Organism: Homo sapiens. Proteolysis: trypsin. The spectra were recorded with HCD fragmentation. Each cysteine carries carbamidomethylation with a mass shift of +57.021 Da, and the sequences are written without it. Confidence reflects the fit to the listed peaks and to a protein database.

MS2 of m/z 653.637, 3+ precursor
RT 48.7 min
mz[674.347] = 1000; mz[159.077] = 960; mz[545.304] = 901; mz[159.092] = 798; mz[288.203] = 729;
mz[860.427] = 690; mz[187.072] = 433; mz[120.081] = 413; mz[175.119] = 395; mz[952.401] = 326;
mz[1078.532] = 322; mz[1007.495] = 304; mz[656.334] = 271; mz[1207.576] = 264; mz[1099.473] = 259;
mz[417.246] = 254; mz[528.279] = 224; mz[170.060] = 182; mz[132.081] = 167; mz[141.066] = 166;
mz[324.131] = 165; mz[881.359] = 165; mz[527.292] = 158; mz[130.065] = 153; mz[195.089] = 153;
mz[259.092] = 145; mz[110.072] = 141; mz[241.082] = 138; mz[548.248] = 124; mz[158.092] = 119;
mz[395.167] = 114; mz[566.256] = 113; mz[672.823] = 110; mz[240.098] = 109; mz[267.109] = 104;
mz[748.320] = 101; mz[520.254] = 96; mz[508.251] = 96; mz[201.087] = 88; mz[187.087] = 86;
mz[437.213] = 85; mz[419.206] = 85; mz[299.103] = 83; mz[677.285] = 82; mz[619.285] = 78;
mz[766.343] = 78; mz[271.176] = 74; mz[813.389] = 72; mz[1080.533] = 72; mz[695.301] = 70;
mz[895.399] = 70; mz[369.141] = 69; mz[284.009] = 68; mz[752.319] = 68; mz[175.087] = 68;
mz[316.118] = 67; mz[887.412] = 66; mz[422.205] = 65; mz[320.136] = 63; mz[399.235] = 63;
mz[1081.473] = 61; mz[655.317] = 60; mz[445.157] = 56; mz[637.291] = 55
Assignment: N(+0.98)AEELGHEAFWEQELR
Reliability: 0.99
Calculated monoisotopic mass: 1957.8806 Da | Cleavages seen: 13 of 15 | Protein match: Ras association domain-containing protein 7 (RASSF7, Q02833) | Residues: 165-180 | Organism: Homo sapiens
Fragment matches: 110.072 -> imm(H), 120.081 -> imm(F), 158.092 -> y1-NH3+, 159.077 -> a2+, 159.092 -> imm(W), 175.119 -> y1+, 187.072 -> b2+, 195.089 -> int GH, 201.087 -> int AE, 241.082 -> int EE-H2O, 259.092 -> int EE, 267.109 -> int HE, 271.176 -> y2-NH3+, 288.203 -> y2+, 316.118 -> b3+, 324.131 -> int GHE, 395.167 -> int GHEA, 399.235 -> y3-H2O+, 417.246 -> y3+, 422.205 -> y6-NH3++, 437.213 -> int ELGH, 445.157 -> b4+, 527.292 -> y4-H2O+, 528.279 -> y4-NH3+, 545.304 -> y4+, 656.334 -> y5-H2O+, 672.823 -> y10++, 674.347 -> y5+, 752.319 -> b7+, 813.389 -> y13-H2O++, 860.427 -> y6+, 881.359 -> b8+, 952.401 -> b9+, 1007.495 -> y7+, 1078.532 -> y8+, 1099.473 -> b10+, 1207.576 -> y9+